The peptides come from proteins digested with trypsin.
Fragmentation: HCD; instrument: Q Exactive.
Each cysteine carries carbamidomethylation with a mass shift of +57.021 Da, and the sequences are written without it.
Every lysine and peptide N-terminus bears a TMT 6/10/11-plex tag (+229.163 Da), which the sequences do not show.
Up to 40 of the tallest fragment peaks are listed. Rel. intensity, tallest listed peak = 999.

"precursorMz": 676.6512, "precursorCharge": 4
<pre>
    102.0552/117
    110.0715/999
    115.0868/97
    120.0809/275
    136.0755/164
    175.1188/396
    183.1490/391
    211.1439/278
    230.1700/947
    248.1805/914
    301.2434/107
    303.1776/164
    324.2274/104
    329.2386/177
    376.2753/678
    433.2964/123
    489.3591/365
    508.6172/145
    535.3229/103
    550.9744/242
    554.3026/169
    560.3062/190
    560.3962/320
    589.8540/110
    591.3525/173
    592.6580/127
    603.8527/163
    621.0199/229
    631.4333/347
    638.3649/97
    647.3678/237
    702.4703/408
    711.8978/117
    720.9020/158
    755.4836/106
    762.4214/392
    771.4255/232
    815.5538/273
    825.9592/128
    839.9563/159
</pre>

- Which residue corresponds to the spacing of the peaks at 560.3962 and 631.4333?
  With a residue mass of 71.0371, alanine (A) matches the gap of 71.0371.

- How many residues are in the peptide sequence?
  Number of residues: 18.

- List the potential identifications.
  EKPQQHSFTHPLLAAALK
Assignment confidence: near certain

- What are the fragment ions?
  110.0715 is imm H, 230.1700 is whole tag, 376.2753 is y1, 702.4703 is y5, 762.4214 is b9-H2O++, 183.1490 is int PL-CO, 489.3591 is y2, 631.4333 is y4, 560.3962 is y3, 211.1439 is int PL, 120.0809 is imm F, 815.5538 is y6, 647.3678 is b7++, 771.4255 is b9++, 560.3062 is b10+++, 603.8527 is b6++, 839.9563 is b10++, 720.9020 is b8++, 592.6580 is b11+++, 711.8978 is b8-H2O++, 102.0552 is imm E, 324.2274 is int PLL, 535.3229 is b5++, 638.3649 is b7-H2O++

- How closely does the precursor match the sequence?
  The mass error is -3.1 ppm, as the calculated m/z is 676.6533.

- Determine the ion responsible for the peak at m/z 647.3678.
  m/z 647.3678 is due to b7++, that is, the first 7 residues (EKPQQHS), charge 2+.

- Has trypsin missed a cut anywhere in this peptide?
  None present.

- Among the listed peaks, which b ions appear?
  b5, b6, b7, b8, b9, b10 and b11.